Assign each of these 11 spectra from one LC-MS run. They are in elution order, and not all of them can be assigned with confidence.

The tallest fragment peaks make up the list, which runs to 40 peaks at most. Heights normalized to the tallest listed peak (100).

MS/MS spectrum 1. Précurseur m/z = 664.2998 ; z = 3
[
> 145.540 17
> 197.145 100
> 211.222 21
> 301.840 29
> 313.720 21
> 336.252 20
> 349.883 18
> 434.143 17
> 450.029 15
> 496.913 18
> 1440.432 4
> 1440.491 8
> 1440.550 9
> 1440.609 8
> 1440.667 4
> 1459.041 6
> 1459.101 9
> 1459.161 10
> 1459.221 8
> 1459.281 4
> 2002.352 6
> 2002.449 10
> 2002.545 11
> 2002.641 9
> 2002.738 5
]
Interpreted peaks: none
Sequences that fit: no confident match

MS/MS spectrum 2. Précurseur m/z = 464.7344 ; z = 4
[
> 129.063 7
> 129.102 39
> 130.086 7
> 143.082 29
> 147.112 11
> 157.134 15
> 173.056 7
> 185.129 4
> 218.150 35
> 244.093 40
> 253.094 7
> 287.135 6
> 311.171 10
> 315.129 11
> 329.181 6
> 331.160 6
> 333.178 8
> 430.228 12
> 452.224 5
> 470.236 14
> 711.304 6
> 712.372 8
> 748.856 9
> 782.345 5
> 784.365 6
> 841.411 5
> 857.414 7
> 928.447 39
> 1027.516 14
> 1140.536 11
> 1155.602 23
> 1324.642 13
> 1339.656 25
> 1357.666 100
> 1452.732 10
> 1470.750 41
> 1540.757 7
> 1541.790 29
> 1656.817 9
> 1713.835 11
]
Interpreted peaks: none
Sequences that fit: none found

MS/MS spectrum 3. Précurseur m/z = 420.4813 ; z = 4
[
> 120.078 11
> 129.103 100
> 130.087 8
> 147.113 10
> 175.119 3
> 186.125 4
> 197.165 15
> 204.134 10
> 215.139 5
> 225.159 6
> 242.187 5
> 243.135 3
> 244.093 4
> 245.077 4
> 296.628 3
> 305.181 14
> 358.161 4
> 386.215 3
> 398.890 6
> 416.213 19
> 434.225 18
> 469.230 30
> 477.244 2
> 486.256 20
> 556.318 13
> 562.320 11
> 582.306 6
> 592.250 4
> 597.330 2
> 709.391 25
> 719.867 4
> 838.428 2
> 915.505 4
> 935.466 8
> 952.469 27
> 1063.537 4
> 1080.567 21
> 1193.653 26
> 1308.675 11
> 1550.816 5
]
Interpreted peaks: 129.103 (y1-H2O), 130.087 (y1-NH3), 147.113 (y1), 225.159 (b2-NH3), 242.187 (b2), 582.306 (b5-NH3), 1063.537 (y9-NH3), 1080.567 (y9), 1550.816 (y13)
Sequences that fit: {"KLDIELELGC[+57.0215]FITK": "45%", "anything else": "55%"}

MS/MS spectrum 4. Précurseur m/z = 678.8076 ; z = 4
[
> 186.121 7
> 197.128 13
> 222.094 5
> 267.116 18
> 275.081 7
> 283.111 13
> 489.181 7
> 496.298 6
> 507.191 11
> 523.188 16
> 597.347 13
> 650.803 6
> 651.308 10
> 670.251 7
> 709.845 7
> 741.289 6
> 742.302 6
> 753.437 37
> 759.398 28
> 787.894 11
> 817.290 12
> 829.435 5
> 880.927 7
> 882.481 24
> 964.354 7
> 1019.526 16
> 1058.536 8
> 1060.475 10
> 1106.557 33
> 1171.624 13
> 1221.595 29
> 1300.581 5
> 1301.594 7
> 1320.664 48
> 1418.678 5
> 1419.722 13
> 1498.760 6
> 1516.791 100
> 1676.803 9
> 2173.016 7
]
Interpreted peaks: none
Sequences that fit: no reliable match
Part of the spectrum fits: M[+15.9949]YPMYDFAC[+57.0215]PVVDSHEGVTHALR (4+, m/z 678.56): 496.298 (y4), 597.347 (y5), 753.437 (y7), 817.290 (b6), 882.481 (y8), 964.354 (b7), 1221.595 (y11), 1320.664 (y12), 1516.791 (y14), 2173.016 (y19)

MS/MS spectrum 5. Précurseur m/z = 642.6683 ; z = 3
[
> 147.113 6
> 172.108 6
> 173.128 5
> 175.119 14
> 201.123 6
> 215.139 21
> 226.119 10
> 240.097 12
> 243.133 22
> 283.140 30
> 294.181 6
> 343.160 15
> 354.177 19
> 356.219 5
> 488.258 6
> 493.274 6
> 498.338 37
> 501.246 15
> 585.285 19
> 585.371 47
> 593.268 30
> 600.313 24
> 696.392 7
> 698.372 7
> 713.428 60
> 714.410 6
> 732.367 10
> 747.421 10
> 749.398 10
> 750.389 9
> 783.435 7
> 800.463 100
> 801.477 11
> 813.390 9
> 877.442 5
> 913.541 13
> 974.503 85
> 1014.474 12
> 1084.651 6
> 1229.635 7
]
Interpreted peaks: none
Sequences that fit: no confident match
Part of the spectrum fits: IELNDIDSNLSQSPLIR (3+, m/z 643.01): 175.119 (y1), 243.133 (b2), 356.219 (b3), 498.338 (y4), 585.285 (b5), 585.371 (y5), 698.372 (b6), 713.428 (y6), 800.463 (y7), 913.541 (y8), 1014.474 (b9)

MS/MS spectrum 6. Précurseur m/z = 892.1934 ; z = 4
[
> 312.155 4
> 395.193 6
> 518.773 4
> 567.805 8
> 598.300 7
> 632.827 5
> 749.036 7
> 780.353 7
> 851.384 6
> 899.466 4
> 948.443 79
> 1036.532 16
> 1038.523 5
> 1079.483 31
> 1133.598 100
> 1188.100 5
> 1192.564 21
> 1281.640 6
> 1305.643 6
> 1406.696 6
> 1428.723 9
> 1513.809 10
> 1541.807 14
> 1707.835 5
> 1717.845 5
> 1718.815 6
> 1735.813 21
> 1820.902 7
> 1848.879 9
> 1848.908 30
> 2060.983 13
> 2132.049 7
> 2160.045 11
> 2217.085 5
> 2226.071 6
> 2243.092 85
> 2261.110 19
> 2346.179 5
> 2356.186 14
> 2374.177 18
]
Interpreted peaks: none
Sequences that fit: not identified

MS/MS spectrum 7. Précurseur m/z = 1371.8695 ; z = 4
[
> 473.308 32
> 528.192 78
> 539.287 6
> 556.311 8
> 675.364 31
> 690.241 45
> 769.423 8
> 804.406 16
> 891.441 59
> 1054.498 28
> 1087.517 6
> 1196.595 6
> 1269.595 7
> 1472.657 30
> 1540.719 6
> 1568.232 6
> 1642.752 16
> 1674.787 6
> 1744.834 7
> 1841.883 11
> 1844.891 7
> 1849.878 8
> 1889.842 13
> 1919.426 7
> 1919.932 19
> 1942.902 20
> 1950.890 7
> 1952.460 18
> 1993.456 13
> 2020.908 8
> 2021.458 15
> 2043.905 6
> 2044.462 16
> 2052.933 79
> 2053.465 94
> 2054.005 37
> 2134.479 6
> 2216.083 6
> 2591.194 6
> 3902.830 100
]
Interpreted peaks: none
Sequences that fit: no peptide assigned

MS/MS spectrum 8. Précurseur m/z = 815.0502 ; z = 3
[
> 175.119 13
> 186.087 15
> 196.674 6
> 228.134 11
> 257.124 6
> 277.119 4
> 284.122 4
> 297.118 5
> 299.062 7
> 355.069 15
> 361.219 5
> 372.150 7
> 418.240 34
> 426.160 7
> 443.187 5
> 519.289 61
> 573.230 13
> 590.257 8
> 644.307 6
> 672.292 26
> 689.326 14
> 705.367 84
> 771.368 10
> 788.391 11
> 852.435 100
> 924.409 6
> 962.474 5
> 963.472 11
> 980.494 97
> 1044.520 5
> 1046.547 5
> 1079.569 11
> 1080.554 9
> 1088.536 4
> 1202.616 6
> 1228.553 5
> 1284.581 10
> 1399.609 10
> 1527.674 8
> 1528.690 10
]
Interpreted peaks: none
Sequences that fit: unassigned

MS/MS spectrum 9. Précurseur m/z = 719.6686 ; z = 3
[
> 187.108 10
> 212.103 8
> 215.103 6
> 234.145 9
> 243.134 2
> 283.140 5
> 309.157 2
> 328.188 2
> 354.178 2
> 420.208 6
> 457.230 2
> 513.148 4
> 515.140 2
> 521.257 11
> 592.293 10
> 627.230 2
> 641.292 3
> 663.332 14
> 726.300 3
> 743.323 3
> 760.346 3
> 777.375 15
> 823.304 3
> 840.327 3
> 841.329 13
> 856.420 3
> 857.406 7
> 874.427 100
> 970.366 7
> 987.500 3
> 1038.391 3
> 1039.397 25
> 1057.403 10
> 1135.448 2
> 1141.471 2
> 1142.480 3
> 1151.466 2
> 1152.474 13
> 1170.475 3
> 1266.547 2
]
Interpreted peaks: none
Sequences that fit: no peptide assigned

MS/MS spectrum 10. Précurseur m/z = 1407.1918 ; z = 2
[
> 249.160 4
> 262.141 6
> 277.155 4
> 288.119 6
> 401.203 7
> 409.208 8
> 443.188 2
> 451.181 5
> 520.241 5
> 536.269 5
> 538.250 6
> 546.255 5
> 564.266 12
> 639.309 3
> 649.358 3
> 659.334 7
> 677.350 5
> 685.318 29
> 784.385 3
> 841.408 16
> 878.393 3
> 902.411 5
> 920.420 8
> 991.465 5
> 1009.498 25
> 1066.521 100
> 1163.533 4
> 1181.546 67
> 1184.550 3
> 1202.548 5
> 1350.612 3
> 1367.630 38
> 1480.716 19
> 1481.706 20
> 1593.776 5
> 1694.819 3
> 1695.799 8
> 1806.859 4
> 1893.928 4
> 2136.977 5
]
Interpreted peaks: none
Sequences that fit: not identified

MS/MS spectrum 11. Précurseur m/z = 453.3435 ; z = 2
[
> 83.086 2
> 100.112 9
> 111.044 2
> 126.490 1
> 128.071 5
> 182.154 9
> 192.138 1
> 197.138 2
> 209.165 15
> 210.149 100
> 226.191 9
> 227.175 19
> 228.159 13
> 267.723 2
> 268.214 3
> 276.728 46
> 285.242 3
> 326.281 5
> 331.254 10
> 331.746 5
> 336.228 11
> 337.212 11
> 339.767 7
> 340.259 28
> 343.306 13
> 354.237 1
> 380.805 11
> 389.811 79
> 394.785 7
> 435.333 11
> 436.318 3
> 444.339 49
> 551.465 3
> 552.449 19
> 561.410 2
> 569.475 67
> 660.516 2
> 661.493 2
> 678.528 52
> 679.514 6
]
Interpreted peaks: none
Sequences that fit: no reliable match

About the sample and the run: The biological source of the sample is Sordaria macrospora. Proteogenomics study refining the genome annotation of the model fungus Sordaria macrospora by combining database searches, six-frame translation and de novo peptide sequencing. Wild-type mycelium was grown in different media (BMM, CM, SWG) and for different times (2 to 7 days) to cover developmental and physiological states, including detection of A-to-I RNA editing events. Experimental condition: strain: R19027 (wild type); genotype: wild type; genome: PRJNA391581; material: mycelium; time: 7 days; medium: BMM liquid medium; method: trypsin digestion, pH 8. Proteins were digested with trypsin.